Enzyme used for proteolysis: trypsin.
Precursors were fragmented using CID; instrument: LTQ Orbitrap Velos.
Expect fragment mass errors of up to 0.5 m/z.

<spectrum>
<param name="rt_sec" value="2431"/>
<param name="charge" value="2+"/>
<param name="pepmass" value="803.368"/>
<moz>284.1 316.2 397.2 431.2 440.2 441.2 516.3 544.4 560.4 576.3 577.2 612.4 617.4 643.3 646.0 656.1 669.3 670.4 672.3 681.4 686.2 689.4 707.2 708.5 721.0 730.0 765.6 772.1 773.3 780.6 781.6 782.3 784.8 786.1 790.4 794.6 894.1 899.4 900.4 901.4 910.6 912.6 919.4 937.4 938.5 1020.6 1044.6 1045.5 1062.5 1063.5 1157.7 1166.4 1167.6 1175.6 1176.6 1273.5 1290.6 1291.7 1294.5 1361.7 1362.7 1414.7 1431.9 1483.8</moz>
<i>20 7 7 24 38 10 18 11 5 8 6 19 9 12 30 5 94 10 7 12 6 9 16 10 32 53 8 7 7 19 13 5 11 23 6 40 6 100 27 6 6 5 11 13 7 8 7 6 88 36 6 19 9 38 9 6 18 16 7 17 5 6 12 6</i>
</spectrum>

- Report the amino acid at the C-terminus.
  Arginine, written R.

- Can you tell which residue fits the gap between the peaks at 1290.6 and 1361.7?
  The match is alanine (A): gap 71.1, residue mass 71.0.

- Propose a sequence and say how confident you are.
  - FPADLYTEGGDQHR | 99%

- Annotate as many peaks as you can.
  y3 = 440.2 | y5 = 612.4 | y6 = 669.3 | y8 = 899.4 | y9 = 1062.5 | y10 = 1175.6 | y11 = 1290.6 | y11++ = 646.0 | y12 = 1361.7 | y12++ = 681.4 | y13++ = 730.0 | b3 = 316.2 | b4 = 431.2 | b5 = 544.4 | b8 = 937.4 | b11 = 1166.4 | b12 = 1294.5 | y9-H2O = 1044.6 | y10-H2O = 1157.7 | y11-NH3 = 1273.5 | y12-H2O++ = 672.3 | y13-H2O++ = 721.0 | b6-H2O = 689.4 | b7-H2O = 790.4 | b8-H2O = 919.4 | b13-NH3 = 1414.7 | a5 = 516.3 | prec-H2O++ = 794.6 | y3 M+1 = 441.2 | y6 M+1 = 670.4 | y8 M+1 = 900.4 | b8 M+1 = 938.5 | y9 M+1 = 1063.5 | b11 M+1 = 1167.6 | y10 M+1 = 1176.6 | y11 M+1 = 1291.7 | y12 M+1 = 1362.7

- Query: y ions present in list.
  y3, y5, y6, y8, y9, y10, y11, y12 and y13.

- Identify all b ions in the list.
  b3, b4, b5, b8, b11 and b12.

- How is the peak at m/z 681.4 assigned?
  At m/z 681.4 the ion is y12++, which denotes the last 12 residues (ADLYTEGGDQHR), charge 2+.

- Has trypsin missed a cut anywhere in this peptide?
  None.